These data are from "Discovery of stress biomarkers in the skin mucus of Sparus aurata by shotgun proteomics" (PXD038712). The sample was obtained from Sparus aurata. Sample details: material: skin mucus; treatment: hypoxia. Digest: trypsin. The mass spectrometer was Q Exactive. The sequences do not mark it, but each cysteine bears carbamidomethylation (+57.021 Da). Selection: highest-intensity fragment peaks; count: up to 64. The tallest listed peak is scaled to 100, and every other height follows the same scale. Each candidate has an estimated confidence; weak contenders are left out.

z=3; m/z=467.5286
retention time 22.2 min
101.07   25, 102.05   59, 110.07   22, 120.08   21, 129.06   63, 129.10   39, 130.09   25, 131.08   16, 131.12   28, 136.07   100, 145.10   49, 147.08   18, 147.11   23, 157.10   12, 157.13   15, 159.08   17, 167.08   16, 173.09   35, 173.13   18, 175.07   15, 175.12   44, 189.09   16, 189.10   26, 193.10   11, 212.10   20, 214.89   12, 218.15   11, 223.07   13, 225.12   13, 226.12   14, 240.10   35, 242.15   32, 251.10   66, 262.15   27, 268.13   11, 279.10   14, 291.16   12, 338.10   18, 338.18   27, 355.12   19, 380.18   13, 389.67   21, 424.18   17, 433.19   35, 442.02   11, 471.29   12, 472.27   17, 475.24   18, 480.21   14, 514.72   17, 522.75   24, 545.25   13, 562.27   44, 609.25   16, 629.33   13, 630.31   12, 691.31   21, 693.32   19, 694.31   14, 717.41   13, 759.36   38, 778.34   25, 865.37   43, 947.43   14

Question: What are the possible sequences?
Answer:
  EQDYSSESHYR | confident

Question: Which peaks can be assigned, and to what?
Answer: {"175.12": "y1 +R", "338.18": "y2 +Y", "475.24": "y3 +H", "562.27": "y4 +S", "691.31": "y5 +E", "778.34": "y6 +S", "389.67": "y6++", "865.37": "y7 +S", "433.19": "y7++", "514.72": "y8++ +Y", "424.18": "y7-H2O++", "240.10": "b2-H2O", "355.12": "b3-H2O", "102.05": "a1", "101.07": "immonium Q", "110.07": "immonium H", "136.07": "immonium Y"}

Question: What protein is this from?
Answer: Caspase 7, apoptosis-related cysteine peptidase (CASP7, A0A671X276), residues 50 to 60.

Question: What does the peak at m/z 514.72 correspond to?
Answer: Ion y8++ is the peak at m/z 514.72: the last 8 residues (YSSESHYR), charge 2+.